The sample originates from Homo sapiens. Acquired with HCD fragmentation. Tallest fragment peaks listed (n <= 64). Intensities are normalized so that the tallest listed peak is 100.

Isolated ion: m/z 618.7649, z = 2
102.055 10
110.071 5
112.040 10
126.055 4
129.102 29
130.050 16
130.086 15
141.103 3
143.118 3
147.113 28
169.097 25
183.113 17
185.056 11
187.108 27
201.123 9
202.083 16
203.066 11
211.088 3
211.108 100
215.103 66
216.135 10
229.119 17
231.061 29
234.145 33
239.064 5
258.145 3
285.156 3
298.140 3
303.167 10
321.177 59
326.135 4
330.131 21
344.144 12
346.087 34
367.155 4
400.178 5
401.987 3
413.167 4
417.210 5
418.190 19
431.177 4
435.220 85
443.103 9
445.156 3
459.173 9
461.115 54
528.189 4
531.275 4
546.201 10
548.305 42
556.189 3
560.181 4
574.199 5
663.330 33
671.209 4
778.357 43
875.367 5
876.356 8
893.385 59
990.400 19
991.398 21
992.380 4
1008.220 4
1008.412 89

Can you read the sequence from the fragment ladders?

The precursor has m/z 618.7649 and charge 2+, which gives a neutral mass of 1235.515 Da.

y series (read from the C-terminus; start 19.018, water plus a proton):
y1 147.113: +128.095 = K
y2 234.145: +87.032 = S
y3 321.177: +87.032 = S
y4 435.220: +114.043 = N
y5 548.305: +113.085 = L/I
y6 663.330: +115.025 = D
y7 778.357: +115.027 = D
y8 893.385: +115.028 = D
y9 1008.412: +115.027 = D
Gap from the last y ion to MH+: 228.11 = tentatively D + L/I, or E + V, or M + P, order unknown

In the b series, reading runs from the N-terminus and begins at a proton (1.007):
b1 130.050: +129.043 = a gap consistent with E
b2 229.119: +99.069 = V
b3 344.144: +115.025 = D
b4 459.173: +115.029 = D
b5 574.199: +115.026 = D

Together the steps give [129.043 Da]VDDDDLNSSK, with each open stretch written as its mass. L = Leu or Ile.

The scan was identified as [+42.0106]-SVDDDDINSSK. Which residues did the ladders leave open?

129.043 Da is [+42.0106]-S, whose residues add up to 129.043.
Peptide mass: 1235.515 Da (calculated).

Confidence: 0.99
Assignments:
| m/z | ion |
|---|---|
| 102.055 | a1 |
| 129.102 | y1-H2O |
| 130.050 | b1 |
| 130.086 | y1-NH3 |
| 147.113 | y1 |
| 187.108 | int. VD-CO |
| 201.123 | a2 |
| 202.083 | int. NS |
| 203.066 | int. DD-CO |
| 211.108 | b2-H2O |
| 215.103 | int. VD |
| 216.135 | y2-H2O |
| 229.119 | b2 |
| 231.061 | int. DD |
| 234.145 | y2 |
| 303.167 | y3-H2O |
| 321.177 | y3 |
| 326.135 | b3-H2O |
| 330.131 | int. VDD |
| 344.144 | b3 |
| 346.087 | int. DDD |
| 417.210 | y4-H2O |
| 418.190 | y4-NH3 |
| 431.177 | a4 |
| 435.220 | y4 |
| 445.156 | int. VDDD |
| 459.173 | b4 |
| 461.115 | int. DDDD |
| 531.275 | y5-NH3 |
| 546.201 | a5 |
| 548.305 | y5 |
| 556.189 | b5-H2O |
| 574.199 | b5 |
| 663.330 | y6 |
| 671.209 | b6-H2O |
| 778.357 | y7 |
| 875.367 | y8-H2O |
| 876.356 | y8-NH3 |
| 893.385 | y8 |
| 990.400 | y9-H2O |
| 991.398 | y9-H2O 13C |
| 1008.412 | y9 |